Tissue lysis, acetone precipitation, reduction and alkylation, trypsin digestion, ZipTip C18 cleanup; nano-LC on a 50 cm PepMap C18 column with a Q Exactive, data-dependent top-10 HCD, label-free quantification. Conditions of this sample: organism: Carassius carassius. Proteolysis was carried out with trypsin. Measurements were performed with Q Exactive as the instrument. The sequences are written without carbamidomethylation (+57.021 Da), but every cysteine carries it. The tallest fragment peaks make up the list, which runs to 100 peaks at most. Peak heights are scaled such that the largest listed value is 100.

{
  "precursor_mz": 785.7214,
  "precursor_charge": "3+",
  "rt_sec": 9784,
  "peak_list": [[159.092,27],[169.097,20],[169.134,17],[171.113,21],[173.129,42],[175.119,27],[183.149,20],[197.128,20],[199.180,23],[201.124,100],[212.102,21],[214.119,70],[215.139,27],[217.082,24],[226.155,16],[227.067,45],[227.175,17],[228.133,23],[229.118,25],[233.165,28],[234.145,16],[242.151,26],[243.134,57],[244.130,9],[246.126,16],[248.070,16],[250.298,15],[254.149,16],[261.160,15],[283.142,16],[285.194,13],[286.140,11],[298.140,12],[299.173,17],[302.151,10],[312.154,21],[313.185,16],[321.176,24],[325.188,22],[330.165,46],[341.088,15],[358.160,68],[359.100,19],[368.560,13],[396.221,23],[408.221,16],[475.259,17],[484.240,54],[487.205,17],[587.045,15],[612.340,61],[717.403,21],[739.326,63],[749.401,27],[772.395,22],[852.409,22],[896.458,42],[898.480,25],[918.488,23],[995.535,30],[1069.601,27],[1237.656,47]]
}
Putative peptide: [Acetyl]-SDLESCLGTIIEVFHKYSSK [0.99]
Modified residues: acetylation on the N-terminus; Theoretical neutral mass: 2354.1464 Da; Mass error: -1.7 ppm; Backbone bonds with an ion: 10 of 19; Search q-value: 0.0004; Order taken from the database: S1-L3, S5-I10, I11-E12, S19-K20
Matched peaks: 217.082 (a2) | 227.067 (b2-H2O) | 234.145 (y2) | 321.176 (y3) | 330.165 (a3) | 358.160 (b3) | 484.240 (y4) | 487.205 (b4) | 612.340 (y5) | 717.403 (y12-H2O++) | 749.401 (y6) | 896.458 (y7) | 995.535 (y8) | 1237.656 (y10)